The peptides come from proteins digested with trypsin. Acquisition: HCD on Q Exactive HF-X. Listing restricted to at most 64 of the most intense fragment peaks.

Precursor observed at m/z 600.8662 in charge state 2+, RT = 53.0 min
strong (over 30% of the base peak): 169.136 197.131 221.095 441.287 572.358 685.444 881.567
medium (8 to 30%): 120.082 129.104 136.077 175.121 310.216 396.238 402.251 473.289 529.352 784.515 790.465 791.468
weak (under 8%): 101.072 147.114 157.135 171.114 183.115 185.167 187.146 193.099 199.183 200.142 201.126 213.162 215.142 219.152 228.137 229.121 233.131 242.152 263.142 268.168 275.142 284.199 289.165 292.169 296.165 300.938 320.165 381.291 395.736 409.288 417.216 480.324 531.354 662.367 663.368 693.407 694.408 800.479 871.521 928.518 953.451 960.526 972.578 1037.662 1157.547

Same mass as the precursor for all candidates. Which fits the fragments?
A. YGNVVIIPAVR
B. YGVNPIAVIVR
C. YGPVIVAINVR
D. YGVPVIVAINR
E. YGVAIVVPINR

Candidate D, YGVPVIVAINR. In terms of matched b and y ions, the counts are 3 for A, 6 for B, 6 for C, 13 for D and 8 for E.

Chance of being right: 0.99
Ion assignments:
y_1+ 175.121
y_2+ 289.165
y_3+ 402.251
y_4+ 473.289
y_5+ 572.358
y_6+ 685.444
y_7+ 784.515
y_8+ 881.567
y_8++ 441.287
y_10+ 1037.662
b_2+ 221.095
b_3+ 320.165
b_4+ 417.216
a_2+ 193.099
a_3+ 292.169
internal VP-CO 169.136
internal VA 171.114
internal VI-CO 185.167
internal VP 197.131
internal IN-CO 200.142
internal VI 213.162
internal IN 228.137
internal IVA 284.199
internal PVI 310.216
internal VPVI 409.288
internal PVIVA 480.324
immonium Y 136.077